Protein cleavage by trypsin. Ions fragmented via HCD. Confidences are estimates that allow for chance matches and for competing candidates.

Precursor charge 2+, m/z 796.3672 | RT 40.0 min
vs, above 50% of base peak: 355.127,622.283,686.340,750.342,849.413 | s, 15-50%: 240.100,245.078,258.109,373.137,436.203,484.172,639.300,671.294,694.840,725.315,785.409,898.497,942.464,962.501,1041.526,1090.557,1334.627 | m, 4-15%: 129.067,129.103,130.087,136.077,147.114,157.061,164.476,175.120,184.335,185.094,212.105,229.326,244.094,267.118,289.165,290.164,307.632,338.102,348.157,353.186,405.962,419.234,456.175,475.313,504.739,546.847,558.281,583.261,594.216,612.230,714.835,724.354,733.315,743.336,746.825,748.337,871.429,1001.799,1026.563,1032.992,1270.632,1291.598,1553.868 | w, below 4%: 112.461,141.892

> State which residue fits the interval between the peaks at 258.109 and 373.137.
Observed difference: 115.028. Matching residue: aspartate (D). Residue mass: 115.027.

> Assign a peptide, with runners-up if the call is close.
EQDEQLVQWM(+15.99)NR
Match probability: 0.99

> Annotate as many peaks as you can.
- 175.120: y1
- 240.100: b2-H2O
- 244.094: int. QD
- 245.078: int. DE
- 258.109: b2
- 289.165: y2
- 355.127: b3-H2O
- 373.137: b3
- 436.203: y3
- 484.172: b4-H2O
- 558.281: y4-CH4SO
- 612.230: b5-H2O
- 622.283: y4
- 686.340: y5-CH4SO
- 725.315: b6-H2O
- 733.315: y5-NH3
- 750.342: y5
- 785.409: y6-CH4SO
- 849.413: y6
- 898.497: y7-CH4SO
- 962.501: y7
- 1026.563: y8-CH4SO
- 1090.557: y8
- 1270.632: y10-CH4SO
- 1334.627: y10

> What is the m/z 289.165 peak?
The ion y2 accounts for m/z 289.165: the last 2 residues (NR), charge 1+.